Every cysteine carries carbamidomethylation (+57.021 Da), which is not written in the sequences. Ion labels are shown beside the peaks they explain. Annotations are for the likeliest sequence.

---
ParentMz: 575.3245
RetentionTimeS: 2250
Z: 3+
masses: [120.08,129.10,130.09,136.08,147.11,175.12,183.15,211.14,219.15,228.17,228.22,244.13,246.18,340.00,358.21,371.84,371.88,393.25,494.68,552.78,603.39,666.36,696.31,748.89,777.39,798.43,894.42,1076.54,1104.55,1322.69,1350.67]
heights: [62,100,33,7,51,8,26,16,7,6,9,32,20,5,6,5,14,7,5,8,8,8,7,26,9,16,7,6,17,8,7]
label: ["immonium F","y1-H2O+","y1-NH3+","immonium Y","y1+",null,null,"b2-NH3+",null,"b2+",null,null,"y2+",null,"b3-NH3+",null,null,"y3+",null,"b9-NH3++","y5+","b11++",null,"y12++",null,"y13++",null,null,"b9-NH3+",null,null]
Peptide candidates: {"KVFNYRDPTPLFVK": "90%"}
Mods: none
Elemental formula: C83H126N20O20
Calculated monoisotopic mass: 1722.9457 Da
Precursor error: +3.4 ppm
Matched intensity: 72%
Bond coverage: 6 of 13
Observed mass: 1722.952 Da

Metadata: Sampled organism(s): Caulobacter vibrioides. The study maps protein interaction partners of the cell-division regulator DipM and its autolysin targets in Caulobacter crescentus by crosslinking co-immunoprecipitation and mass spectrometry. These runs belong to the SdpA-FLAG bait experiment, in which the FLAG-tagged lytic transglycosylase SdpA is compared with an untagged SdpA control strain. Experimental condition: strain: NA1000 derivative; material: cells; extract: anti-FLAG co-immunoprecipitation after formaldehyde crosslinking. Protein cleavage by trypsin. Tandem mass spectra were obtained on Q Exactive Plus by means of HCD fragmentation.